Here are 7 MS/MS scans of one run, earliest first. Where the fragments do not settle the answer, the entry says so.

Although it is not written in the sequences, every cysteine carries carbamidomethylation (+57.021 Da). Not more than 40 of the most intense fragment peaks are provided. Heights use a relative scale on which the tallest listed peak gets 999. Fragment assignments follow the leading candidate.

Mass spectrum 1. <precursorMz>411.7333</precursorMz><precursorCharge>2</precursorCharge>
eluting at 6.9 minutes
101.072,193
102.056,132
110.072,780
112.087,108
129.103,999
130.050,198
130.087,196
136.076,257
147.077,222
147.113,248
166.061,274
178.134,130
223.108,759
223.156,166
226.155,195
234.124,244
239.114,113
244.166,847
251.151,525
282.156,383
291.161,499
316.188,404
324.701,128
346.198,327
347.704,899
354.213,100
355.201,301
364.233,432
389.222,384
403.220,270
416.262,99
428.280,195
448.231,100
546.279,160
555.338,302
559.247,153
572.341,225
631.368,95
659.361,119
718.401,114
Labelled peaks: none
Rank 1: no confident match

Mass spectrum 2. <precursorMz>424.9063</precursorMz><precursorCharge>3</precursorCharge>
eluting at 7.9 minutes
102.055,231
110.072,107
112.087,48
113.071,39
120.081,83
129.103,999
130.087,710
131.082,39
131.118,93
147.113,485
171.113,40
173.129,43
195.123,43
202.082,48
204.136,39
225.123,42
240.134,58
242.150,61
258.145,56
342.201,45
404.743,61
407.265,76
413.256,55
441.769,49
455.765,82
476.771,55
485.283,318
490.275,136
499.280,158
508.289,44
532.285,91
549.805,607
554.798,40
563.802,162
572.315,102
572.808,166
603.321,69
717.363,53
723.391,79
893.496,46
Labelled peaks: 112.087 imm(R-NH3); 129.103 y1-H2O; 130.087 y1-NH3; 131.082 y2^2+; 147.113 y1; 532.285 y4; 554.798 b10-H2O^2+; 563.802 b10^2+; 572.808 y10^2+; 603.321 y5; 717.363 y6
Rank 1: KLSNLNADRNK
Conf.: 0.90
Competing matches: LQRERGLGSEK (0.05)
Different peptides fit this precursor.
Precursor mass error: +1.9 ppm
Share of listed intensity explained: 50%
Protein's organism: Mus musculus

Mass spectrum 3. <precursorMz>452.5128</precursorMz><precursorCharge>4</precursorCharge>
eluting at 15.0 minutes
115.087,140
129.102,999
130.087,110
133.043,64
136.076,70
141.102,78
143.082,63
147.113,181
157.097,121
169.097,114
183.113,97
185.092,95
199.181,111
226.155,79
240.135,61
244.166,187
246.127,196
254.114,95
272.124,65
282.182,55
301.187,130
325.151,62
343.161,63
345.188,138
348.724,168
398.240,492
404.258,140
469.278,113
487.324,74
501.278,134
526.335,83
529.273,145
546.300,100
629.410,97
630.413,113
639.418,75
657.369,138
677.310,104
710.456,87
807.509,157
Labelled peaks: none
Rank 1: unknown

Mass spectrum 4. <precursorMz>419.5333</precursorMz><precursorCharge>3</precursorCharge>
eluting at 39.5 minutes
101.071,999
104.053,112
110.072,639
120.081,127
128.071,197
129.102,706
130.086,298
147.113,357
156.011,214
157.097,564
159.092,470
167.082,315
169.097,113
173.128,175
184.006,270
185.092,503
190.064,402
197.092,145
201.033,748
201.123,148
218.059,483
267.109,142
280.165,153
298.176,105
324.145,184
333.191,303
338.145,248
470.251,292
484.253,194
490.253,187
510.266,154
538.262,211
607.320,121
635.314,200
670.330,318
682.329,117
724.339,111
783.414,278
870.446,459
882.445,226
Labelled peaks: none
Rank 1: no reliable match

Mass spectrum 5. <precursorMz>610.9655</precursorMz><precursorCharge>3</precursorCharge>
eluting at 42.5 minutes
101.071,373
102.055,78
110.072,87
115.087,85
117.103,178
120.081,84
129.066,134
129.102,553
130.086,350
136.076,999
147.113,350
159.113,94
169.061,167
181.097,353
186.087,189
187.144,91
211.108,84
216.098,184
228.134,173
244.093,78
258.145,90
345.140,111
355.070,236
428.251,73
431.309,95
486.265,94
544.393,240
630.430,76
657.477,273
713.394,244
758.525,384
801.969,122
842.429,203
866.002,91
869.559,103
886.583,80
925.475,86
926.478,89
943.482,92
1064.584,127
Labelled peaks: 101.071 imm(Q); 102.055 imm(E); 129.102 y1-H2O; 130.086 y1-NH3; 136.076 imm(Y); 147.113 y1; 258.145 y2-NH3; 345.140 TNE internal; 1064.584 y8
Rank 1: YCTNEVYQQRTLQK
Conf.: 0.60
Competing matches: other (0.40)

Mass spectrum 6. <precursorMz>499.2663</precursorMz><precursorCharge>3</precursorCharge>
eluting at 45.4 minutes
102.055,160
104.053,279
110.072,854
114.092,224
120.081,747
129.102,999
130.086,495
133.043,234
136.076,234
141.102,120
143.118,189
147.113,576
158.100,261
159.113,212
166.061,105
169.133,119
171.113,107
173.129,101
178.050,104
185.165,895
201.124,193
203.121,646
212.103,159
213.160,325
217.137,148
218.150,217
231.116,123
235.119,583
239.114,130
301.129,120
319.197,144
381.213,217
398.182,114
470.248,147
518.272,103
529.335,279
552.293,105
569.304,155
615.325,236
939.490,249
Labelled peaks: none
Rank 1: none found

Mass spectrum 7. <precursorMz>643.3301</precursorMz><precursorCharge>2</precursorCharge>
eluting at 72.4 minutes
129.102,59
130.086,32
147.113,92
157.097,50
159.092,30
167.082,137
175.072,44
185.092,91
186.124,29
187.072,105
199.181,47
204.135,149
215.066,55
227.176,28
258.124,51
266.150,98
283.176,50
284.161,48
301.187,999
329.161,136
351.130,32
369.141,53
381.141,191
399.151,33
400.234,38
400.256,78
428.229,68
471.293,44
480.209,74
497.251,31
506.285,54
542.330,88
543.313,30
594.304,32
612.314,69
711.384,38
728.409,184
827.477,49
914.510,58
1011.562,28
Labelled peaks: 129.102 y1-H2O; 130.086 y1-NH3; 147.113 y1; 186.124 y2-H2O; 204.135 y2; 497.251 b5-H2O
Rank 1: ERGTAYFKEGK
Conf.: 0.60
Competing matches: other (0.40)

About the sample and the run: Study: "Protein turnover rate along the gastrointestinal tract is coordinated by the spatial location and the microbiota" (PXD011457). Taxonomy: Mus musculus. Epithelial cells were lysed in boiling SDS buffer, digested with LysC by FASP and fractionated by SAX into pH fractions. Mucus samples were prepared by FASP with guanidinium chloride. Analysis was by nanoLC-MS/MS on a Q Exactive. Sample details: fraction: SAX fraction pH 11. Peptide fragmentation: HCD.